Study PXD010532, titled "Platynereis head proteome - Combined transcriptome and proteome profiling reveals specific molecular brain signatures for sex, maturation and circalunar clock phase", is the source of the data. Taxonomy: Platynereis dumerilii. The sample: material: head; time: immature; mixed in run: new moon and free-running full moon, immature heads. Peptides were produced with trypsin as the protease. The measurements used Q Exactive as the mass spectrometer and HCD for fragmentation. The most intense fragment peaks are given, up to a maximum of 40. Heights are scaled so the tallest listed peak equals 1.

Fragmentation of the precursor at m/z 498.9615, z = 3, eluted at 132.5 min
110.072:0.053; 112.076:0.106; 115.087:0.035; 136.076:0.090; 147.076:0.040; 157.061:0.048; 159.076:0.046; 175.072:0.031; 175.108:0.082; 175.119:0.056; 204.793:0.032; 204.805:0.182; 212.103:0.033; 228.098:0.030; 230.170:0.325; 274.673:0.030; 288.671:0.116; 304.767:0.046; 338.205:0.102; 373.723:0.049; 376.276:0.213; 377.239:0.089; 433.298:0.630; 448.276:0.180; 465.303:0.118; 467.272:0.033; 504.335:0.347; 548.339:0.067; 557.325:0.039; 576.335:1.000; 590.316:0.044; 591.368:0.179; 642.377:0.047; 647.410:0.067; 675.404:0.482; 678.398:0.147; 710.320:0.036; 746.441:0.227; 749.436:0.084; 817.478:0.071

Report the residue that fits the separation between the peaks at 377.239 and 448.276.
The difference is 71.037, which corresponds to alanine (A), residue mass 71.037.

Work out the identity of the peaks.
y1 +K(tmt) (376.28), y2 +G (433.30), y3 +A (504.34), y4 +S (591.37), y5 +S (678.40), y6 +A (749.44), b1 +(tmt)-F (377.24), b2 +A (448.28), b3 +Q (576.34), b4 +V (675.40), b5 +A (746.44), b6 +A (817.48), a3 (548.34), a4 (647.41), internal SS-28 (147.08), internal SS-18 (157.06), internal AS (159.08), internal SS (175.07), whole tag (230.17)

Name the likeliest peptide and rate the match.
(tmt)-FAQVAASSAGK(tmt) (0.99)

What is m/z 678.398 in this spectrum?
Assignment for m/z 678.398: y5, i.e. the last 5 residues (SSAGK), charge 1+.

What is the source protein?
Myosin (A0A023PPQ5), residues 192 to 202; the same sequence is also encoded elsewhere (other genes: 1).

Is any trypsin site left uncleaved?
No missed sites.

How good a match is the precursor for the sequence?
Using the theoretical m/z of 498.9609, one obtains an error of +1.3 ppm.